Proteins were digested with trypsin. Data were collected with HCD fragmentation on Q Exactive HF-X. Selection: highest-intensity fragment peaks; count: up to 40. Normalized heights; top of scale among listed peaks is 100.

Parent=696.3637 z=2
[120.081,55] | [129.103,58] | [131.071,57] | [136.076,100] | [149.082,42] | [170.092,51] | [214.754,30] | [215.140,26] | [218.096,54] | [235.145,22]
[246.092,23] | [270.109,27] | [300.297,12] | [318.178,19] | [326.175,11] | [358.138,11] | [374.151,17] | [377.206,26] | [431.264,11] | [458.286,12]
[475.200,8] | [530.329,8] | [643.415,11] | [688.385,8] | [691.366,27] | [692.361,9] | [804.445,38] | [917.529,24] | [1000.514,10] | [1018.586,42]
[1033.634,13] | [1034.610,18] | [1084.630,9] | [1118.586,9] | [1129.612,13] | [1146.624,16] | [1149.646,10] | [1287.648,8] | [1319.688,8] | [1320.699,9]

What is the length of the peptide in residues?
12 residues.

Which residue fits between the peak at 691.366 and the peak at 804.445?
The match is leucine or isoleucine (L/I): gap 113.079, residue mass 113.084.

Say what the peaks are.
377.206 is y3 +TEK, 691.366 is y6 +NSI, 804.445 is y7 +L, 917.529 is y8 +L, 1018.586 is y9 +T, 1146.624 is y10 +Q, 246.092 is b2 +NM, 374.151 is b3 +Q, 475.200 is b4 +T, 129.103 is y1-H2O, 1129.612 is y10-NH3, 218.096 is a2

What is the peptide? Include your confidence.
NMQTLLNSITEK - high

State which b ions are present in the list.
b2, b3 and b4.

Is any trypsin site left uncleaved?
None present.